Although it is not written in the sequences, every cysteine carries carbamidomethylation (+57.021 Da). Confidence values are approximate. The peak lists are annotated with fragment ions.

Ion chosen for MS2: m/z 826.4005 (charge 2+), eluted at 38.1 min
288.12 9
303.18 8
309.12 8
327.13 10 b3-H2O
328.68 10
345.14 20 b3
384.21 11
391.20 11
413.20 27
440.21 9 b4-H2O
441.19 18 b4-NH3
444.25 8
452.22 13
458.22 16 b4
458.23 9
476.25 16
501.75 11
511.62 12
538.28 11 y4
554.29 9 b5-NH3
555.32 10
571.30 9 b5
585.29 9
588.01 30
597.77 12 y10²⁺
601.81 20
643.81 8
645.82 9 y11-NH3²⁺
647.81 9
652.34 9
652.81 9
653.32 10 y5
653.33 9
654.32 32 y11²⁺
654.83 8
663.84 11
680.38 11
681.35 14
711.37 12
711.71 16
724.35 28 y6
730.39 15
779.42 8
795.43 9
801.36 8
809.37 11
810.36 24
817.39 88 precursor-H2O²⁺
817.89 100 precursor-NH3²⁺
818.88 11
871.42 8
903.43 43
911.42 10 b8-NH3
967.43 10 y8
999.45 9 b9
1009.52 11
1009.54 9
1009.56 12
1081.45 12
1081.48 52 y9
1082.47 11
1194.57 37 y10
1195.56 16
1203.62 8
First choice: QSEILNNEADDLYK (99%)
PTMs: none
Calculated mass: 1650.7737 Da
Mass error: +7.7 ppm
Explained intensity: 48%
Bonds covered: 7 of 13
Precursor neutral mass: 1650.786 Da
Order taken from the database: Q1-E3, N7-E8, D11-K14

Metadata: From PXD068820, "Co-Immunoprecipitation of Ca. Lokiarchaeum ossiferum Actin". Organism of origin: Candidatus Lokiarchaeum ossiferum. Recorded for this sample: material: formaldehyde-crosslinked cell lysate; treatment: anti-Lokiactin antibody pull-down; extract: immunoprecipitation, on-bead digest. Protein digestion was performed with trypsin. What were the spectra measured on? timsTOF HT.